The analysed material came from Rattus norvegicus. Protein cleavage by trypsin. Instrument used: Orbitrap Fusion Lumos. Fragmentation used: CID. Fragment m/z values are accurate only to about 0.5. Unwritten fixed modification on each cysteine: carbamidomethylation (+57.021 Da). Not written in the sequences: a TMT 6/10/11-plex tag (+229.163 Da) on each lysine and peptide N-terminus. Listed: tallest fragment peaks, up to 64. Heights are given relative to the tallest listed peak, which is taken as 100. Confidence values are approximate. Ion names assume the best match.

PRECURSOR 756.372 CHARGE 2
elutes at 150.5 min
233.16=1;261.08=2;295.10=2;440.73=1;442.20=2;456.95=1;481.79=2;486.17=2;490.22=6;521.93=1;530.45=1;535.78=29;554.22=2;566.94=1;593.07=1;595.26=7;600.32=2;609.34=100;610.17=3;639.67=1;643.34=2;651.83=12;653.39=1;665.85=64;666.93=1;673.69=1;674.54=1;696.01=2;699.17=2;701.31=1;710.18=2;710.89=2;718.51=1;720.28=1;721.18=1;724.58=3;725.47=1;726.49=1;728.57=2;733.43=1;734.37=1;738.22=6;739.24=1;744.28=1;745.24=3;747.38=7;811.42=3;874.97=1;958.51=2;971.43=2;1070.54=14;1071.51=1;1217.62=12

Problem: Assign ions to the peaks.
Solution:
295.10  y(2) +IY
811.42  b(5)
971.43  b(6) +C
486.17  b(6)^2
1070.54  b(7) +V
535.78  b(7)^2
1217.62  b(8) +F
609.34  b(8)^2
665.85  b(9)^2 +I
747.38  prec-18^2
1071.51  b(7) M+1

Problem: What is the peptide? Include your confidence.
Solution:
1) HVTEDCVFIY (confidence 99%)

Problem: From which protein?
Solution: Thioredoxin domain-containing protein 17 (Txndc17, B0K010), residues 59 to 68 (other genes whose proteins hold it: 1).

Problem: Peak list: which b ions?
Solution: b5, b6, b7, b8 and b9.

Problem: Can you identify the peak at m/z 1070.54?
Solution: You are looking at b(7) at m/z 1070.54, which corresponds to the first 7 residues (HVTEDCV), charge 1+.

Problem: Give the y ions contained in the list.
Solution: y2.